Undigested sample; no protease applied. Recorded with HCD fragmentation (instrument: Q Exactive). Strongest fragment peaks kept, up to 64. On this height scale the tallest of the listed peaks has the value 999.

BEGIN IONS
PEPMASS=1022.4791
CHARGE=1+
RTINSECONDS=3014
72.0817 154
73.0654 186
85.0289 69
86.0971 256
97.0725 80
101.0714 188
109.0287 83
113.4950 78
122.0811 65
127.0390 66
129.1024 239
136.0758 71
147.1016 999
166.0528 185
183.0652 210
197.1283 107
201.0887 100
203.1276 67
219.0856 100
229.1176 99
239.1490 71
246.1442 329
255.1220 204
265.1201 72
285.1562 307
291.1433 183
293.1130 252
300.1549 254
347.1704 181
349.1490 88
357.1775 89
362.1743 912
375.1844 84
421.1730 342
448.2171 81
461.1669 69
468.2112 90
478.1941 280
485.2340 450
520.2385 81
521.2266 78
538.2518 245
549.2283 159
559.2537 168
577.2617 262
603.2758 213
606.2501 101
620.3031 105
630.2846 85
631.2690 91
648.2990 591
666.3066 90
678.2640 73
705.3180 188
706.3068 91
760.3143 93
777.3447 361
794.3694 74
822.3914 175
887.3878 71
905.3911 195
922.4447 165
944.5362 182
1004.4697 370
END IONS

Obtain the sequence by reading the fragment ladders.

At charge 1+, a precursor m/z of 1022.4791 gives a neutral mass of 1021.472 Da.

y ladder from the C-terminus, baseline water + proton = 19.018:
y2 246.1442: +227.1264 = a mass that would fit A + R, or L/I + N, or Q + V
y3 375.1844: +129.0402 = E
y4 538.2518: +163.0674 = Y
y5 666.3066: +128.0548 = Q
y 822.3914: +156.0848 = a mass that would fit R, or G + V
Step from the last y ion to MH+: 200.09 = a mass that would fit A + E

b ladder, starting at 1.007 for a proton, read from the N-terminus:
b2 201.0887: +200.0814 = a mass that would fit A + E, or C + P
b3 300.1549: +99.0662 = V
b4 357.1775: +57.0226 = G
b5 485.2340: +128.0565 = Q
b6 648.2990: +163.0650 = Y
b7 777.3447: +129.0457 = E
b8 905.3911: +128.0464 = Q
Between the last b ion and the whole peptide (MH+ - H2O): 99.08 = V

These steps get as far as {200.0814}VGQYEQV, leaving the gaps open.

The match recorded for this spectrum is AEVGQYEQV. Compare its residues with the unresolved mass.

Gap 200.0814 -> AE (200.080)
Its calculated mass is 1021.472 Da, and the precursor gives 1021.472.

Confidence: secure
Peaks accounted for: immonium V = 72.08; immonium Q = 101.07; immonium Y = 136.08; b2 = 201.09; y2 = 246.14; internal VGQ = 285.16; b3 = 300.15; internal GQY = 349.15; b4 = 357.18; y3 = 375.18; internal QYE = 421.17; internal VGQY = 448.22; b5-NH3 = 468.21; internal GQYE = 478.19; b5 = 485.23; y4-H2O = 520.24; y4-NH3 = 521.23; y4 = 538.25; internal QYEQ = 549.23; a6 = 620.30; b6-H2O = 630.28; b6-NH3 = 631.27; b6 = 648.30; y5 = 666.31; y6-H2O = 705.32; y6-NH3 = 706.31; b7-NH3 = 760.31; b7 = 777.34; y7 = 822.39; b8-H2O = 887.39; b8 = 905.39; parent-H2O = 1004.47